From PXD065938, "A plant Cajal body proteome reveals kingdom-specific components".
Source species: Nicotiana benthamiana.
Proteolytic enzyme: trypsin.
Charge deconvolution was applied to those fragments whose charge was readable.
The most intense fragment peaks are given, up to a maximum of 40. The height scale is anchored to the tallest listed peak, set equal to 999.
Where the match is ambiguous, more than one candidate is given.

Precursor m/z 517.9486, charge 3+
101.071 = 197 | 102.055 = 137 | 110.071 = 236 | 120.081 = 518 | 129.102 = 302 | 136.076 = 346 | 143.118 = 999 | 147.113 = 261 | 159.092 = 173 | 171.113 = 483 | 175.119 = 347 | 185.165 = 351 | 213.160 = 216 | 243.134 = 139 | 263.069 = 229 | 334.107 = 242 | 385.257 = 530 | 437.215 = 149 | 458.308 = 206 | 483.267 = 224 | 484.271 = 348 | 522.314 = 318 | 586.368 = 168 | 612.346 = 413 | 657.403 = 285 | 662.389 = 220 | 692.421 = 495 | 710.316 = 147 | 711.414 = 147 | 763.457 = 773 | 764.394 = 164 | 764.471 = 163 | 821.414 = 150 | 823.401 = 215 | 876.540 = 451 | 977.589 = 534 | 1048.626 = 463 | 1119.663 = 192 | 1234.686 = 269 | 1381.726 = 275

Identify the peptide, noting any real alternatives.
AVM[Oxidation]DAATIAGLHPLR
Probability correct: 99%

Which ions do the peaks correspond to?
175.12 y1, 385.26 y3, 522.31 y4, 692.42 y6, 763.46 y7, 876.54 y8, 977.59 y9, 1048.63 y10, 1119.66 y11, 1234.69 y12, 1381.73 y13, 171.11 b2, 143.12 a2, 263.07 int M[Oxidation]D, 334.11 int M[Oxidation]DA, 110.07 immonium H

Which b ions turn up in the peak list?
b2.